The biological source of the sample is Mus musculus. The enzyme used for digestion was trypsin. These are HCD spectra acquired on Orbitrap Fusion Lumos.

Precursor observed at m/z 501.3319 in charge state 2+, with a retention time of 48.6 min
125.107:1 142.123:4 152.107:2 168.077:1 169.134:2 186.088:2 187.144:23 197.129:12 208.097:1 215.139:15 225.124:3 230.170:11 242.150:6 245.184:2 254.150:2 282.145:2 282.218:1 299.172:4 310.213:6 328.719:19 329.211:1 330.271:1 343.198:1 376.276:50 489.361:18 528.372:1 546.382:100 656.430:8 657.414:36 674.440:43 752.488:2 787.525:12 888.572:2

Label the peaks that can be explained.
186.088 → int(QG)
187.144 → a2
197.129 → b2-H2O
215.139 → b2
230.170 → tag ion
242.150 → int(IQ)
299.172 → int(IQG)
310.213 → b3-H2O
329.211 → y4-NH3²⁺
343.198 → int(TIQ)
376.276 → y1
489.361 → y2
528.372 → y3-H2O
546.382 → y3
656.430 → y4-H2O
657.414 → y4-NH3
674.440 → y4
787.525 → y5
888.572 → y6

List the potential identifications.
LTIQGLK[TMT6plex], 99%

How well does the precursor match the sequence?
Expected m/z 501.3315; deviation +0.9 ppm.

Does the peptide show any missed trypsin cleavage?
The peptide contains none.

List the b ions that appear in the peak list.
b2.

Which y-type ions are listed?
y1, y2, y3, y4, y5 and y6.